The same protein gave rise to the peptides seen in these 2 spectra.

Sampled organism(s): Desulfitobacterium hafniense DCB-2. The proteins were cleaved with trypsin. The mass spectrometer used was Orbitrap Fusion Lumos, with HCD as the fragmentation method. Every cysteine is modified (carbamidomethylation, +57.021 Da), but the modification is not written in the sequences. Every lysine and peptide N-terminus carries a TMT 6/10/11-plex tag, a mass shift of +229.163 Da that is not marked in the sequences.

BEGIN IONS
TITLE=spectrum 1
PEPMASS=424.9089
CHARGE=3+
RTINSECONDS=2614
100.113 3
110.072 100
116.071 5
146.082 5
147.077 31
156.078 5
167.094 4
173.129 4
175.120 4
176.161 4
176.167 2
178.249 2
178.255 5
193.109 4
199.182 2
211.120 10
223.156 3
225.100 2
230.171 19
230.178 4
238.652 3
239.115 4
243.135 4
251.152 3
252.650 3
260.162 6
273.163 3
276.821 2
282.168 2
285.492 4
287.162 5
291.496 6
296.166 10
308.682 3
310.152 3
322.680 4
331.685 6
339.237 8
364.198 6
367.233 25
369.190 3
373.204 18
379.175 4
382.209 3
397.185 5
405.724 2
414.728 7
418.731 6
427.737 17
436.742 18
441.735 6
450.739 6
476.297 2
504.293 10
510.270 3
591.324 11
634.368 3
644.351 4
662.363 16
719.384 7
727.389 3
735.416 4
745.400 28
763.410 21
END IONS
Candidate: HHSATHLLQ, 99%
Identified fragments: 110.072: Imm-H, 147.077: y1, 211.120: TH-CO internal, 223.156: HL-CO internal, 225.100: HS internal, 230.171: intact tag, 239.115: TH internal, 243.135: y2-NH3, 251.152: HL internal, 252.650: b2++, 260.162: y2, 287.162: b3-H2O++, 296.166: b3++, 310.152: ATH internal, 322.680: b4-H2O++, 331.685: b4++, 339.237: a1, 367.233: b1, 373.204: b5-H2O++, 382.209: b5++, 397.185: HSAT internal, 441.735: b6-H2O++, 450.739: b6++, 476.297: a2, 504.293: b2, 591.324: b3, 634.368: a4, 644.351: b4-H2O, 662.363: b4, 735.416: a5, 745.400: b5-H2O, 763.410: b5

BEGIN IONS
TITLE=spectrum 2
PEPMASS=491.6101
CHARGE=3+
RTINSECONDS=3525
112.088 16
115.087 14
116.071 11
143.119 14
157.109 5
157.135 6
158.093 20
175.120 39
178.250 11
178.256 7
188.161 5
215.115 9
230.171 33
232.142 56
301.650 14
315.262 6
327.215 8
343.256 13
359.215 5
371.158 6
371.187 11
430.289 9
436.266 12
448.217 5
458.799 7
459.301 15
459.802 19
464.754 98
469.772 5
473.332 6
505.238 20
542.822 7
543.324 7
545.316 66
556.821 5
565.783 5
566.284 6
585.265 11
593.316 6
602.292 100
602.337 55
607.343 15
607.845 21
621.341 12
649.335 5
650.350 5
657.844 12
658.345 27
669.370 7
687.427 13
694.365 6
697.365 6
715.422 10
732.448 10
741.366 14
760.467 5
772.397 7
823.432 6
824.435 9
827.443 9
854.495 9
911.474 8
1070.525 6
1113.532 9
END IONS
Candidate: LSDGIRPGSEGR, 99%
Identified fragments: 112.088: Imm-R-NH3, 157.109: y1-H2O, 158.093: y1-NH3, 175.120: y1, 215.115: y2-NH3, 230.171: intact tag, 232.142: y2, 301.650: y6++, 315.262: a1, 327.215: GIR internal, 343.256: b1, 371.158: PGSE internal, 371.187: y7-NH3++, 430.289: b2, 436.266: b6++, 448.217: y4, 464.754: y9++, 505.238: y5, 545.316: b3, 556.821: b9++, 565.783: y11++, 566.284: y11++ 13C, 585.265: y6-NH3, 602.292: y6, 602.337: b4, 621.341: b10++, 687.427: a5, 715.422: b5, 741.366: y7-NH3, 854.495: b6-NH3, 911.474: y9-NH3, 1113.532: y11-NH3

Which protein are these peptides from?
Alanine--tRNA ligase (alaS, Q24UT2).

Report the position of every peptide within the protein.
LSDGIRPGSEGR (284-295), HHSATHLLQ (562-570).

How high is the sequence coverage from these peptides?
21/875 residues (2%).